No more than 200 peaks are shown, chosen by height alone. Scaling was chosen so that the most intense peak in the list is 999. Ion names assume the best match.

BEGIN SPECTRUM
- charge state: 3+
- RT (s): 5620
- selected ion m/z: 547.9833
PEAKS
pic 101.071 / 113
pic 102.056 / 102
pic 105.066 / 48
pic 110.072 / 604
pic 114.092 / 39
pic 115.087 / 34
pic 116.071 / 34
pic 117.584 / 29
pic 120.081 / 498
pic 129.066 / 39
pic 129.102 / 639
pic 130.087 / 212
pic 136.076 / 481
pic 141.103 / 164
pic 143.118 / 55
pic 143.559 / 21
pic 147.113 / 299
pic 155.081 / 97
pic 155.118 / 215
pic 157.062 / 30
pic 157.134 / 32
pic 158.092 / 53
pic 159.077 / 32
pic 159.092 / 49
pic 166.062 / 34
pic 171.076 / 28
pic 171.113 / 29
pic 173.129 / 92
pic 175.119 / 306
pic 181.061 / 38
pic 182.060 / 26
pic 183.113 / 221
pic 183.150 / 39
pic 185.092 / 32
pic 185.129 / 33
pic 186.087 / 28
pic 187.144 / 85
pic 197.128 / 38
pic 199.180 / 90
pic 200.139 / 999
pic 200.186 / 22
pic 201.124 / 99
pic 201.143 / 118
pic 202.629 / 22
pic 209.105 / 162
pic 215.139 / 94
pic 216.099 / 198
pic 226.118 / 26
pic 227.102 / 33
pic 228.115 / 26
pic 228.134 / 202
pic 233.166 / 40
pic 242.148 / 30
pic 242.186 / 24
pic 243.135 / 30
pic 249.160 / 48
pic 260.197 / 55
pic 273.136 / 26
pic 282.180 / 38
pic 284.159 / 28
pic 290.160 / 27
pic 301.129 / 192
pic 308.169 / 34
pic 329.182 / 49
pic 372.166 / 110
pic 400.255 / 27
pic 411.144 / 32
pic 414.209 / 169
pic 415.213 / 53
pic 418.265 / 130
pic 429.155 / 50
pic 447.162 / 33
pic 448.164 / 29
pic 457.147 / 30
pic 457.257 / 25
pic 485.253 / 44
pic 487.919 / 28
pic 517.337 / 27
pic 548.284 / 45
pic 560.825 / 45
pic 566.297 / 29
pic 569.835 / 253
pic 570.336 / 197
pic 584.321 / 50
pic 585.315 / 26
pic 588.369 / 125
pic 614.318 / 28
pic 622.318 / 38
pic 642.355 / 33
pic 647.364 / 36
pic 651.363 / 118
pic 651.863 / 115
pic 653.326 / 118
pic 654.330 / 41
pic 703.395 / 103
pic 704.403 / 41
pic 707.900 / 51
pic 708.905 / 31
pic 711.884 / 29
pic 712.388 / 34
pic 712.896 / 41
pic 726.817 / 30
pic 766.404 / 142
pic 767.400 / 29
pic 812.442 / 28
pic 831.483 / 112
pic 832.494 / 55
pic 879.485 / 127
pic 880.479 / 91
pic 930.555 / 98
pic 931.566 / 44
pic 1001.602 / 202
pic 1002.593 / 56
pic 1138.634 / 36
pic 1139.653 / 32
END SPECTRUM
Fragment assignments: 110.072 [imm(H)], 129.102 [y1-H2O], 130.087 [y1-NH3], 136.076 [imm(Y)], 143.118 [AV-CO internal], 147.113 [y1], 159.077 [GT internal], 171.113 [AV internal], 187.144 [TL-CO internal], 197.128 [TL-H2O internal], 200.139 [a2], 201.124 [y4-NH3++], 201.143 [a2 isotope], 209.105 [HA internal], 215.139 [TL internal], 228.134 [b2], 242.186 [y2-H2O], 260.197 [y2], 273.136 [YH-CO internal], 301.129 [YH internal], 308.169 [HAV internal], 329.182 [AVGT internal], 372.166 [YHA internal], 400.255 [y4-H2O], 418.265 [y4], 485.253 [IYHA internal], 517.337 [y5], 560.825 [y11-H2O++], 569.835 [y11++], 570.336 [y11++ isotope], 588.369 [y6], 642.355 [y12-H2O++], 651.363 [y12++], 651.863 [y12++ isotope], 703.395 [y7], 704.403 [y7 isotope], 707.900 [y13++], 712.388 [b6], 831.483 [y8], 832.494 [y8 isotope], 930.555 [y9], 931.566 [y9 isotope], 1001.602 [y10], 1138.634 [y11]
Interpretation: NIIYHAVKDAVGTLK
Posterior probability: 99%
PTMs: none
Molecular formula: C75H124N20O21
Calculated monoisotopic mass: 1640.9250 Da
Intensity explained: 59%
Backbone bonds with an ion: 12 of 14
Organism: Homo sapiens

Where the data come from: Species sampled: Homo sapiens. Experimental condition: strain: ZR-75-1; material: cultured breast cancer cells; health: breast carcinoma cell line; method: label-free LC-MS/MS, Q Exactive. Cleavage enzyme: trypsin. Method used for fragmentation: HCD.